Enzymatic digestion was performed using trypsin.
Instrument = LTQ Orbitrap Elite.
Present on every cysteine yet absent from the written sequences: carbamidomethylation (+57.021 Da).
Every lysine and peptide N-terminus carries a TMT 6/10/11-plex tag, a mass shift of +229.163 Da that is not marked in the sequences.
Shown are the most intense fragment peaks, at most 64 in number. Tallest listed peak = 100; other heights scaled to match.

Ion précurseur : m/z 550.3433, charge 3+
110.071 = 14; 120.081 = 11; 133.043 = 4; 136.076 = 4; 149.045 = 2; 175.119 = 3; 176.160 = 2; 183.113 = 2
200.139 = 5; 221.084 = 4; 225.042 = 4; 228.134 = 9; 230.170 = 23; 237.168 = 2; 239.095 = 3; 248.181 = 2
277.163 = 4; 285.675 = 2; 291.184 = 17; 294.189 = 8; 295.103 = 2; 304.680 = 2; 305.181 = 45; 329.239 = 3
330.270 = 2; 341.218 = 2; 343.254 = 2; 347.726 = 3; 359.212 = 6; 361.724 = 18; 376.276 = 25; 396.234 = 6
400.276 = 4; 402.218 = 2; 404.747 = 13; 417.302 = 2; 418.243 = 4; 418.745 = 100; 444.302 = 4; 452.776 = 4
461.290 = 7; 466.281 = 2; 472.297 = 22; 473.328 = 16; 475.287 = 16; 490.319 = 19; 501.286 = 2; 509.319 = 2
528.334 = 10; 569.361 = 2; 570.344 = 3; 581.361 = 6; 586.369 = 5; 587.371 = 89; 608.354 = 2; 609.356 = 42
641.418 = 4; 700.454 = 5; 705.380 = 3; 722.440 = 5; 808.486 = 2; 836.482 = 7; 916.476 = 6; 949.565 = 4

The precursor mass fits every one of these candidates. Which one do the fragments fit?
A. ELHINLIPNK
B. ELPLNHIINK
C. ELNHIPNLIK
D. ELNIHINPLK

It's A: ELHINLIPNK.

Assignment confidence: firm
Peaks accounted for:
* 376.28 = y1+
* 490.32 = y2+
* 587.37 = y3+
* 294.19 = y3++
* 700.45 = y4+
* 359.21 = b1+
* 472.30 = b2+
* 609.36 = b3+
* 305.18 = b3++
* 722.44 = b4+
* 361.72 = b4++
* 836.48 = b5+
* 418.75 = b5++
* 949.57 = b6+
* 475.29 = b6++
* 569.36 = y3-H2O+
* 570.34 = y3-NH3+
* 285.68 = y3-NH3++
* 466.28 = b6-H2O++
* 444.30 = a2+
* 581.36 = a3+
* 808.49 = a5+
* 200.14 = int IN-CO
* 228.13 = int IN
* 341.22 = int INL
* 110.07 = immonium H
* 230.17 = intact tag